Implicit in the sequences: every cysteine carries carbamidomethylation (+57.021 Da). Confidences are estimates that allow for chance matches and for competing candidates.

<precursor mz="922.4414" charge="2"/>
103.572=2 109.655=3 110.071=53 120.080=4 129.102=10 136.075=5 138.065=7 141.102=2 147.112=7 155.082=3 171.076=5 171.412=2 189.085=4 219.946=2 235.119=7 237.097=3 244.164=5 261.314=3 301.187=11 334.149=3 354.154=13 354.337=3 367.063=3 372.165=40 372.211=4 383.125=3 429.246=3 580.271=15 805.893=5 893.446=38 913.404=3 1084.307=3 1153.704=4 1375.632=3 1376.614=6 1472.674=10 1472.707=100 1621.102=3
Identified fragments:
147.112 y1 +K
244.164 y2 +P
301.187 y3 +G
429.246 y5 +GA
893.446 y9
1472.707 y15
372.165 b3 +YAH
1472.674 b14
129.102 y1-H2O
354.154 b3-H2O
155.082 int. GP
235.119 int. HP
580.271 int. PPVNGD
110.071 immonium H
120.080 immonium F
136.075 immonium Y
Ranking:
* YAHPPVNGDPYFGGAGPK	0.90
Formula: C86H118N22O24
Mass error: -0.4 ppm
Share of listed intensity explained: 81%
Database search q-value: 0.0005
Order taken from the database: Y1-H3, P4-D9, P10-G13

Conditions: Proteolysis was carried out with trypsin. The instrument in this experiment was Q Exactive. Fragment peaks have been charge-reduced to 1+ wherever their charge could be determined.